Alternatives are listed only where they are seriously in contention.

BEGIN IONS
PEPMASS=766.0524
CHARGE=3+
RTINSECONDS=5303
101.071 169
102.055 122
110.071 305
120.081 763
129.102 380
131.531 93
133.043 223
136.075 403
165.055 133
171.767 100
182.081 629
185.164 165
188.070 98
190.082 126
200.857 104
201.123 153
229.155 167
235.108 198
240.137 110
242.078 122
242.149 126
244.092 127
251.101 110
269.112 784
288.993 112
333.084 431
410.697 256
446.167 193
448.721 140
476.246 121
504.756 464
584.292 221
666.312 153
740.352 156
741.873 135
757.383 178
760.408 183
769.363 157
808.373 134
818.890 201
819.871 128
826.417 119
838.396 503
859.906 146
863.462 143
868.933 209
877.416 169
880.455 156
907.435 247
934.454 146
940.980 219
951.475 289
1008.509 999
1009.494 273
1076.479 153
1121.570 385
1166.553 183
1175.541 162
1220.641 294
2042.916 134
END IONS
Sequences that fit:
  RPEAPDTALGIVSTKDTQFSY	90%
Mods: none | Molecular formula: C101H158N26O35 | Intensity explained: 55% | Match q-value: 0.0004 | Neutral mass: 2295.135 Da | Residues the ladder does not order: R1-D6, T7-A8, S13-D16, T17-Q18
Fragment matches:
* 1008.509 = b10
* 269.112 = y2
* 120.081 = Imm-F
* 182.081 = y1
* 838.396 = b8
* 504.756 = b10^2+
* 136.075 = Imm-Y
* 1121.570 = b11
* 1220.641 = b12
* 951.475 = b9
* 410.697 = b8-18^2+
* 940.980 = b18^2+
* 235.108 = internal FS
* 760.408 = b15-17^2+
* 101.071 = Imm-Q
* 1175.541 = y10
* 1076.479 = y9
* 666.312 = b6
* 934.454 = b9-17
* 242.149 = internal ALG
* 102.055 = Imm-E
* 476.246 = b9^2+
* 826.417 = b16^2+
* 251.101 = y2-18

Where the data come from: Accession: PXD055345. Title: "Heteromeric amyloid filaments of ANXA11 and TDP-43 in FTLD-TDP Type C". The biological material was derived from Homo sapiens. Sample details: material: prefrontal cortex, sarkosyl-insoluble filament extract; clinical group: FTLD-TDP type C; extract: sarkosyl-insoluble, chymotrypsin digest; fraction: 5. Proteins were proteolysed with chymotrypsin. These are HCD spectra acquired on Q Exactive Plus.